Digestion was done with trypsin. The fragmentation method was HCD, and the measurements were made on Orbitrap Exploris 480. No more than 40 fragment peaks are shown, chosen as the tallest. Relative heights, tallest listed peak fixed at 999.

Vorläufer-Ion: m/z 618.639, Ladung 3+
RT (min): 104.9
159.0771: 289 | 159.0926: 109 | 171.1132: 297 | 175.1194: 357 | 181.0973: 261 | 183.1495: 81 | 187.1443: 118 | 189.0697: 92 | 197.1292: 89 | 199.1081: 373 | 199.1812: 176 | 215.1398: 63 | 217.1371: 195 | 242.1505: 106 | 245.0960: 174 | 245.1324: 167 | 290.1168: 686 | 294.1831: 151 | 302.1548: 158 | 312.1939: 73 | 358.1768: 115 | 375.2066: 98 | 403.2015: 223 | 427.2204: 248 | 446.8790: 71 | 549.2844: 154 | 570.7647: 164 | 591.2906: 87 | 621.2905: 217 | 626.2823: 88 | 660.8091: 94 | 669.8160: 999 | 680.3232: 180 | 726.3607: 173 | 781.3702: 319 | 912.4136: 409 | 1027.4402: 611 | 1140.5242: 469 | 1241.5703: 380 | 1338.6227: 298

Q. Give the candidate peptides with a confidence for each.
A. TGMLLPTLDMTMMKDR
Conf.: 99%

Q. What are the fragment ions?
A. y(11) 2+ at 669.82 | b(3) at 290.12 | y(8) at 1027.44 | y(9) at 1140.52 | y(7) at 912.41 | y(10) at 1241.57 | internal PT at 199.11 | y(1) at 175.12 | y(6) at 781.37 | y(11) at 1338.62 | internal PT-CO at 171.11 | b(2) at 159.08 | internal PT-H2O at 181.10 | internal PTLD at 427.22 | b(4) at 403.20 | y(10) 2+ at 621.29 | internal ML-CO at 217.14 | y(5) at 680.32 | y(12) 2+ at 726.36 | internal ML at 245.13 | y(9) 2+ at 570.76 | internal GML at 302.15 | y(4) at 549.28 | internal LPT-H2O at 294.18 | internal TL-CO at 187.14 | a(4) at 375.21 | y(11)-H2O 2+ at 660.81 | internal GM at 189.07 | internal TL-H2O at 197.13 | internal LPT at 312.19 | internal TL at 215.14

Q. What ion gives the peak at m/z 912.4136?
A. m/z 912.4136 is labelled y(7), which refers to the last 7 residues (MTMMKDR), charge 1+.

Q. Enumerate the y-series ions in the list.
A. y1, y4, y5, y6, y7, y8, y9, y10, y11 and y12.